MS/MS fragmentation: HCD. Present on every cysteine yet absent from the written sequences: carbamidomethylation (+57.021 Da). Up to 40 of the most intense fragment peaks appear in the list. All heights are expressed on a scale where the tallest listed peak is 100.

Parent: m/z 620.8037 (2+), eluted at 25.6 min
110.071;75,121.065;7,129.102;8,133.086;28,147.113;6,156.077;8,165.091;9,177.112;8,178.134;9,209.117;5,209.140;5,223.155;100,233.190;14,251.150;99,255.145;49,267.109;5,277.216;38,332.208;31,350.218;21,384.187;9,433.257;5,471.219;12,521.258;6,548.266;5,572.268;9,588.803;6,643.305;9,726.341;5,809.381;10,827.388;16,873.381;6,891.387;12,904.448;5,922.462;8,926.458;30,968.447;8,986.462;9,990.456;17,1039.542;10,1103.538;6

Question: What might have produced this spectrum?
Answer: HLVTM[+15.9949]ATSEHV - 99%

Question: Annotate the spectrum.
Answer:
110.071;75 [immonium H],121.065;7 [none],129.102;8 [none],133.086;28 [none],147.113;6 [none],156.077;8 [none],165.091;9 [none],177.112;8 [none],178.134;9 [none],209.117;5 [none],209.140;5 [none],223.155;100 [a2],233.190;14 [none],251.150;99 [b2],255.145;49 [y2],267.109;5 [internal EH],277.216;38 [none],332.208;31 [b3-H2O],350.218;21 [b3],384.187;9 [y3],433.257;5 [b4-H2O],471.219;12 [y4],521.258;6 [none],548.266;5 [none],572.268;9 [y5],588.803;6 [prec-CH4SO++],643.305;9 [y6],726.341;5 [y7-CH4SO],809.381;10 [none],827.388;16 [y8-CH4SO],873.381;6 [y8-H2O],891.387;12 [y8],904.448;5 [none],922.462;8 [b9-CH4SO],926.458;30 [y9-CH4SO],968.447;8 [b9-H2O],986.462;9 [b9],990.456;17 [y9],1039.542;10 [y10-CH4SO],1103.538;6 [y10]

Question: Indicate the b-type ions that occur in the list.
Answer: b2, b3 and b9.

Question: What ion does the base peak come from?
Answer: m/z 223.155 is labelled a2, which refers to the first 2 residues (HL), charge 1+, minus CO.

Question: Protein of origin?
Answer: Rap1 GTPase-GDP dissociation stimulator 1 (RAP1GDS1, P52306), residues 494 to 504.

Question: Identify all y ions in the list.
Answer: y2, y3, y4, y5, y6, y8, y9 and y10.